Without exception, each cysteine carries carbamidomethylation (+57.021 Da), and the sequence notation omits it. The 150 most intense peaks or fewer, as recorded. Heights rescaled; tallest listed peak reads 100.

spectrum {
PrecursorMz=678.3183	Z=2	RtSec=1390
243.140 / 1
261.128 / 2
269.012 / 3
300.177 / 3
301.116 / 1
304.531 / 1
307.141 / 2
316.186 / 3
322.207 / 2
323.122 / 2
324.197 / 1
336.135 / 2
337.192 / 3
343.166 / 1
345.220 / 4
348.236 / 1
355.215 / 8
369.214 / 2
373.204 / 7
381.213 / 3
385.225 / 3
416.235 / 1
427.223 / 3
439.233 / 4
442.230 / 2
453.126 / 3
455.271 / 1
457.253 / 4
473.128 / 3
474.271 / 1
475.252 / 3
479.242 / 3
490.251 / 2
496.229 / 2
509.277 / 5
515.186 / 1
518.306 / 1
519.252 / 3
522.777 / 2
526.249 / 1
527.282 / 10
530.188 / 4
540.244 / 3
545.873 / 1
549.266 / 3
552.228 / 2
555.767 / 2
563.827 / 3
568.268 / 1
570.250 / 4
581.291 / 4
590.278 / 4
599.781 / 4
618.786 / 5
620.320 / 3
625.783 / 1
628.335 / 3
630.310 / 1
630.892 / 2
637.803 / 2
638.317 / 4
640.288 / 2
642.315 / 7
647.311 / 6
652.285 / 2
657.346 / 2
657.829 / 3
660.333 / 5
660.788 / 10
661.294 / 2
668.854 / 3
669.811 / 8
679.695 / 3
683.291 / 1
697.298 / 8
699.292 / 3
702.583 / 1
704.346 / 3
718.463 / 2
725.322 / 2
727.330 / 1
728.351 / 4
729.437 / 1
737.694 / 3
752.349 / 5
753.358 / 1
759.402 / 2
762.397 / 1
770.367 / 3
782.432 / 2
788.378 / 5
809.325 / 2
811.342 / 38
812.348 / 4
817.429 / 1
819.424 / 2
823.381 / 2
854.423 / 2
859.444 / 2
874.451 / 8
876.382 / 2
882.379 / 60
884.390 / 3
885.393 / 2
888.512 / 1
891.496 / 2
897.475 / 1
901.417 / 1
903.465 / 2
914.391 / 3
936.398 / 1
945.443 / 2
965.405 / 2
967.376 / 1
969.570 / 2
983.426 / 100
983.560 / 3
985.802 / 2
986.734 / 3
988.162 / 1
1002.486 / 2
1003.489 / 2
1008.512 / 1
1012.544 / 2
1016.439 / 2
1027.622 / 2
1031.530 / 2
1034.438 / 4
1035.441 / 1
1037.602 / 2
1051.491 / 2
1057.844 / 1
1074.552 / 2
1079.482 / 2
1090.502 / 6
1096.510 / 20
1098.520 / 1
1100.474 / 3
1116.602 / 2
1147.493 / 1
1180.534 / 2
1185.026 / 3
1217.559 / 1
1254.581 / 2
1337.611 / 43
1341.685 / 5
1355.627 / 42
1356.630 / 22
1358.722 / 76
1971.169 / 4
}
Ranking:
1. TGTLTANEMDFR, 99%
Modified residues: none; Precursor mass error: +2.5 ppm; Share of listed intensity explained: 46%; Bonds covered: 8 of 11; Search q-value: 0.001; Measured neutral mass: 1354.622 Da; Order taken from the database: G2-T3, M9-D10, F11-R12
Ions assigned: internal-TLT = 316.186, b4 = 373.204, b6-18 = 527.282, y9-17^2+ = 540.244, y10-18^2+ = 590.278, y11-18^2+ = 618.786, b7-17 = 642.315, y5 = 697.298, b8-18 = 770.367, b8 = 788.378, y6 = 811.342, y6 iso1 = 812.348, y7 = 882.379, b9-18 = 901.417, y8 = 983.426, b10-18 = 1016.439, b10 = 1034.438, b10 iso1 = 1035.441, y9-17 = 1079.482, y9 = 1096.510, y10-17 = 1180.534, y11 = 1254.581, precursor = 1355.627, precursor iso1 = 1356.630

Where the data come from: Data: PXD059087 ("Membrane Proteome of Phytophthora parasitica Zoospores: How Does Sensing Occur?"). Species: Phytophthora nicotianae. The sample: material: zoospore cell body membrane fraction; time: zoospore stage; medium: V8 liquid medium, then 2% water agar for 7 days, zoospores released in water; extract: membrane-enriched (Mem-PER), SDS-PAGE gel band in-gel tryptic digest. Protein cleavage by trypsin. Spectrometer: timsTOF Pro.